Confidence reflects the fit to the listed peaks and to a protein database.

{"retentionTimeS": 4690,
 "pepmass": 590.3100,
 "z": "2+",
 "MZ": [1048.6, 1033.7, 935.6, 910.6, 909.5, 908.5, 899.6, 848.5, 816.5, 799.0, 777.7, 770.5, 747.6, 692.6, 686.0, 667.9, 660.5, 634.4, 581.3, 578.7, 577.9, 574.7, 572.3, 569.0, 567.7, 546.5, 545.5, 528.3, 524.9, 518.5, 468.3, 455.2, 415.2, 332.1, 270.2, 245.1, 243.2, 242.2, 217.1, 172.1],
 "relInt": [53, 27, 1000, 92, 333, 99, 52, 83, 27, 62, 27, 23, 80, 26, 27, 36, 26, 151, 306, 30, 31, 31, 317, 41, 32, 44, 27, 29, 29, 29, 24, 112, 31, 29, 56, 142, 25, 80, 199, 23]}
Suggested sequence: MISTLNEIMK
Posterior probability: 0.99
Modified residues: none; Chemical formula: C50H90N12O16S2; Matched intensity: 58%; Bond coverage: 7 of 9; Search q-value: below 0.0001; From protein: RecJ-like phosphoesterase (NWMN_1598, A0A0H3K906); Measured neutral mass: 1178.605 Da
Fragment assignments:
217.1  a(2)
245.1  b(2)
332.1  b(3)
415.2  b(4)-H2O
468.3  y(8)++
524.9  y(9)++
528.3  b(5)-H2O
546.5  b(5)
581.3  p-H2O++
634.4  y(5)
660.5  b(6)
747.6  y(6)
848.5  y(7)
935.6  y(8)
1033.7  b(9)
1048.6  y(9)

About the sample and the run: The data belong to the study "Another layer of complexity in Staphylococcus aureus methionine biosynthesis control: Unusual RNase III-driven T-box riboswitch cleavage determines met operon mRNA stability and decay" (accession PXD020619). organism=Staphylococcus aureus subsp. aureus str. Newman. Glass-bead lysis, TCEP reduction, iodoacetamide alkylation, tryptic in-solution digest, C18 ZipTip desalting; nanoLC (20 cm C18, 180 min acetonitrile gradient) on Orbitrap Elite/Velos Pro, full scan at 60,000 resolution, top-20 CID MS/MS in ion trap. Recorded for this sample: strain: Newman; material: cells; medium: chemically defined medium without methionine; treatment: methionine addition after methionine deprivation; dose: 10 mM methionine; time: 240 min after methionine addition; method: Orbitrap Elite, label-free. Protein digestion was performed with trypsin. The experiment used CID for fragmentation. Fragments were measured at unit resolution, so match them within 0.5 m/z.